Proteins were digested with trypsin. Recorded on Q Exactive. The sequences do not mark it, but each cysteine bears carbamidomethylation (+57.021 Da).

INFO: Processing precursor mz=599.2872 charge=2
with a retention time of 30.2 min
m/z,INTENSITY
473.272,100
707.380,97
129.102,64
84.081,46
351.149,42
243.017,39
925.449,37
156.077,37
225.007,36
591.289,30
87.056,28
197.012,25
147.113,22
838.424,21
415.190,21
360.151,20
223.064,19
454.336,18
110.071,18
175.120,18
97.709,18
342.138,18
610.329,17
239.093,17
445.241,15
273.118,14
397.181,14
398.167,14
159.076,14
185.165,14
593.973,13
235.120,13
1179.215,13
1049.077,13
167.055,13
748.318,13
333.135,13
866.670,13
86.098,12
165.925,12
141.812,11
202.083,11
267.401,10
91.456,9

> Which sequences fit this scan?
TGNSMPHPATGK
Certainty: 99%
Also possible: none in contention

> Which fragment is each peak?
y5 (473.272); y7 (707.380); y1-H2O (129.102); immonium K-NH3 (84.081); y9 (925.449); immonium N (87.056); y1 (147.113); y8 (838.424); b4 (360.151); immonium H (110.071); b4-H2O (342.138); y6 (610.329); b3 (273.118); b2 (159.076)